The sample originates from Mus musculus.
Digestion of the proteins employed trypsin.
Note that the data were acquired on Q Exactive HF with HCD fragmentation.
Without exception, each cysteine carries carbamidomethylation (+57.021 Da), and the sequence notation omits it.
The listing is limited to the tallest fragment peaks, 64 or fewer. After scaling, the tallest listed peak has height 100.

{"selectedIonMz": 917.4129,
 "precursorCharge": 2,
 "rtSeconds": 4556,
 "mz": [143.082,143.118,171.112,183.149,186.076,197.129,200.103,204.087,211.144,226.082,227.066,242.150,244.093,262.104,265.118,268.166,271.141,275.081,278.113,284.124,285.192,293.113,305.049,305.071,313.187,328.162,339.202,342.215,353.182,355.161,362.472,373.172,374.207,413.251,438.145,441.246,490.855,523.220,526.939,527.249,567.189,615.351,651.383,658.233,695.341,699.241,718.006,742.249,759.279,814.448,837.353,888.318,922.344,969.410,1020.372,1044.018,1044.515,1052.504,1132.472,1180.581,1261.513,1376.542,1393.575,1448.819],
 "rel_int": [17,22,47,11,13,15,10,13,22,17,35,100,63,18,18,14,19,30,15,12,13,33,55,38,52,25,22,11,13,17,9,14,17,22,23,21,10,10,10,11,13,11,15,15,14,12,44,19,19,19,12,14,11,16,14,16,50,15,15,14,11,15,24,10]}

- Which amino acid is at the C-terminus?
  Asparagine (N)

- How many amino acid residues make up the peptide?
  16 amino acid residues.

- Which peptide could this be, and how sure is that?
  * GIAAQPLYTGYCNYEN (high)

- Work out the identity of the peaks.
  262.10 [y2]; 699.24 [y5]; 1020.37 [y8]; 1393.58 [y11]; 171.11 [b2]; 242.15 [b3]; 313.19 [b4]; 441.25 [b5]; 651.38 [b7]; 814.45 [b8]; 244.09 [y2-H2O]; 1376.54 [y11-NH3]; 143.12 [a2]; 285.19 [a4]; 413.25 [a5]; 271.14 [int(AAQ)]; 339.20 [int(QPL)]; 374.21 [int(PLY)]; 438.15 [int(YCN)]; 567.19 [int(CNYE)]; 695.34 [int(PLYTGY)]